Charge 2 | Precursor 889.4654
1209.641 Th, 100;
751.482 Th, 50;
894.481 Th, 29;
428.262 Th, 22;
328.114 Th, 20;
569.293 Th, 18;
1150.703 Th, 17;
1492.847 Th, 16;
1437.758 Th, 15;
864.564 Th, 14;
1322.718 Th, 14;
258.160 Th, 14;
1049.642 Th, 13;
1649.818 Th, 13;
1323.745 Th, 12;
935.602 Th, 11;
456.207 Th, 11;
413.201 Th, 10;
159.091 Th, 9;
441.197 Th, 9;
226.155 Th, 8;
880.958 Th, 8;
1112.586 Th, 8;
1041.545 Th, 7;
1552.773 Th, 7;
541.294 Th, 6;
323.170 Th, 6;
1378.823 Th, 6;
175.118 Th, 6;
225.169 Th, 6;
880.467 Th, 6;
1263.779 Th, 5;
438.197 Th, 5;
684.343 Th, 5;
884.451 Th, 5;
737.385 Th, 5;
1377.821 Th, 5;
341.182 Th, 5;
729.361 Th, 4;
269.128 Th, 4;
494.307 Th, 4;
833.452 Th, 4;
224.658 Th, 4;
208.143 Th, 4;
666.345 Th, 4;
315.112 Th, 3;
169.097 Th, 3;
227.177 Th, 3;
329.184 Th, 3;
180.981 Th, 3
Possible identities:
1. KPDDLPAFPLFSAFGR: 99%
Mods: none | Chemical formula: C85H124N20O22 | Bonds covered: 10 of 15 | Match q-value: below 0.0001 | Residues whose order the peaks leave open: P9-L10, F11-G15
Fragment annotation: y1 175.118; y6 684.343; y8 894.481; y9 1041.545; y10 1112.586; y11 1209.641; y12 1322.718; y13 1437.758; y14 1552.773; y15 1649.818; b2 226.155; b3 341.182; b4 456.207; b5 569.293; b6 666.345; b7 737.385; b8 884.451; b2-H2O 208.143; b3-H2O 323.170; b4-H2O 438.197; a5 541.294; parent-H2O++ 880.467; parent-NH3++ 880.958; internal PA 169.097; internal PDD 328.114; internal PDDL 441.197
Probably mixed in: WVDGGLTNALPILPVGR, charge 2, m/z 889.50; its peaks: y4 428.262; y7 751.482; y8 864.564; y9 935.602; y10 1049.642; y12 1263.779; y14 1377.821; y15 1492.847

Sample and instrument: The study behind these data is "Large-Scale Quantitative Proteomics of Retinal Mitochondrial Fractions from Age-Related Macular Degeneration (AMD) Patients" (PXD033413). This one is from Homo sapiens. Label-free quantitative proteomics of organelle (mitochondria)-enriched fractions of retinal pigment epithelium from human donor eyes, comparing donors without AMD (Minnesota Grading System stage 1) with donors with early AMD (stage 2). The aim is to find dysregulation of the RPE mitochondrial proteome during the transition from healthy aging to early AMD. Experimental condition: material: retinal pigment epithelium, organelle-enriched fraction; clinical group: no AMD (Minnesota Grading System stage 1). Protein digestion was performed with trypsin. Data were collected on Orbitrap Fusion Lumos.